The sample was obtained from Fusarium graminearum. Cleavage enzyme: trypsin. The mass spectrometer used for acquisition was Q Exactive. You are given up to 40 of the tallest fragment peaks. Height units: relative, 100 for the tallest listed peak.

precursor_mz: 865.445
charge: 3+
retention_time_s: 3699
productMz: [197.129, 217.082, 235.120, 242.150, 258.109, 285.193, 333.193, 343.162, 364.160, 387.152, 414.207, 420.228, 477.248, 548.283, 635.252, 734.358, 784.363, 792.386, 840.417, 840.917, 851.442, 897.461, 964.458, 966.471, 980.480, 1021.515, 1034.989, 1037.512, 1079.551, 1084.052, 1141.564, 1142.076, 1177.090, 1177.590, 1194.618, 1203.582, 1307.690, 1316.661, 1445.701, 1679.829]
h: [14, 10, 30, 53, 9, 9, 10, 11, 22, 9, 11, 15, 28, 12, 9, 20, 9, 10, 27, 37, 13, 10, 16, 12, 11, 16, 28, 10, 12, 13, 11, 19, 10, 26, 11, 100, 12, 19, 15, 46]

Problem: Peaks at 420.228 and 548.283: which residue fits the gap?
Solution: The spacing comes out at 128.055. That corresponds to glutamine (Q), residue mass 128.059.

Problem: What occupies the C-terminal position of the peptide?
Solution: K = lysine.

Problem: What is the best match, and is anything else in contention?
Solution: GLAADGGLFLPHEIPAATEWQSWK
Probability: 90%
Other candidates: none in contention

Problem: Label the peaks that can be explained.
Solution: internal-PH 235.120 | b3+ 242.150 | internal-AAD 258.109 | y2+ 333.193 | internal-DGGL 343.162 | internal-PHE 364.160 | y3+ 420.228 | internal-LPHE 477.248 | y4+ 548.283 | y5+ 734.358 | y14++ 840.417 | y14++ isotope 840.917 | y7+ 964.458 | b21-NH3++ 1079.551 | y19++ 1084.052 | y20++ 1141.564 | y21++ 1177.090 | y21++ isotope 1177.590 | y10+ 1203.582 | y11+ 1316.661 | y12+ 1445.701 | y14+ 1679.829